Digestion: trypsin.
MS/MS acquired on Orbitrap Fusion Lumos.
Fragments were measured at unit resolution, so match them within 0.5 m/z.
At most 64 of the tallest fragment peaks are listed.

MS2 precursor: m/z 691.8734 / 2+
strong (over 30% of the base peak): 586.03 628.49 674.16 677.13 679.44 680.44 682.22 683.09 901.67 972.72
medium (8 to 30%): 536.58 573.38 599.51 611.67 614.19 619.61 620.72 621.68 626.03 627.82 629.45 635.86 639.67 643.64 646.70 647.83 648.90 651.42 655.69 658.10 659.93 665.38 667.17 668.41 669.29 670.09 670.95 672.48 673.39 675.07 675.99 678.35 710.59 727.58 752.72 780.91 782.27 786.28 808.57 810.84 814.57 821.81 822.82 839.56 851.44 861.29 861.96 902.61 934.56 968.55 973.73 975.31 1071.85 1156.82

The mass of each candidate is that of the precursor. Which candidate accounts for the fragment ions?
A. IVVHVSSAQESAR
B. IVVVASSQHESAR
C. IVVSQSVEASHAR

IVVVASSQHESAR, choice B.

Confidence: confident, 99%
Identified fragments: y5 at 599.51, y6 at 727.58, y7 at 814.57, y8 at 901.67, y9 at 972.72, y10 at 1071.85, y11 2+ at 586.03, precursor-H2O 2+ at 683.09, y8 M+1 at 902.61, y9 M+1 at 973.73